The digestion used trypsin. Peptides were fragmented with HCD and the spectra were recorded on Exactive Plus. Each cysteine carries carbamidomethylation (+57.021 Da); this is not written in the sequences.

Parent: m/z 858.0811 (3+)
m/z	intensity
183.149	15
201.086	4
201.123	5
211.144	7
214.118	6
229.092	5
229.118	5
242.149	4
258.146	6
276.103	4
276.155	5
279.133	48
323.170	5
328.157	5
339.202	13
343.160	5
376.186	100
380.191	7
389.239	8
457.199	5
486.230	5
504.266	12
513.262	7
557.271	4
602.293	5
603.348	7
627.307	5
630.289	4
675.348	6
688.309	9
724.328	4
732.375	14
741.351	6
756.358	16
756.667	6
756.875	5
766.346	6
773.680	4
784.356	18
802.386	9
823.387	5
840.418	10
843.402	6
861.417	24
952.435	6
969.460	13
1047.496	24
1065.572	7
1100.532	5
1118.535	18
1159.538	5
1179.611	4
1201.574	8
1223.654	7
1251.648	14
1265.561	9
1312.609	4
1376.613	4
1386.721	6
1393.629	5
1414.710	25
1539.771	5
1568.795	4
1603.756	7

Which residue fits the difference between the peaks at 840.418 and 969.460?
The residue mass of glutamate (E) is 129.043, which matches the gap of 129.042.

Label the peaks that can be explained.
861.417 [y7], 1047.496 [y8], 1118.535 [y9], 732.375 [y6], 339.202 [PIQ internal], 969.460 [b10], 504.266 [y4], 840.418 [b9], 1265.561 [y10], 802.386 [y13^2], 688.309 [y11-H2O^2], 389.239 [y3], 1201.574 [y10-CH4SO], 513.262 [b6], 1603.756 [y13], 214.118 [b3], 741.351 [b8], 952.435 [b10-NH3], 258.146 [y2-H2O], 843.402 [y7-H2O], 276.155 [y2], 343.160 [b4], 627.307 [b7], 823.387 [b9-NH3], 1539.771 [y13-CH4SO], 1393.629 [y11], 1100.532 [y9-H2O], 724.328 [b8-NH3], 557.271 [PIQM[Oxidation]A internal]

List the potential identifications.
AAAEGINNVEPIQM[Oxidation]AWEEVDLEK, probability 99%

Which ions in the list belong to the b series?
b3, b4, b6, b7, b8, b9 and b10.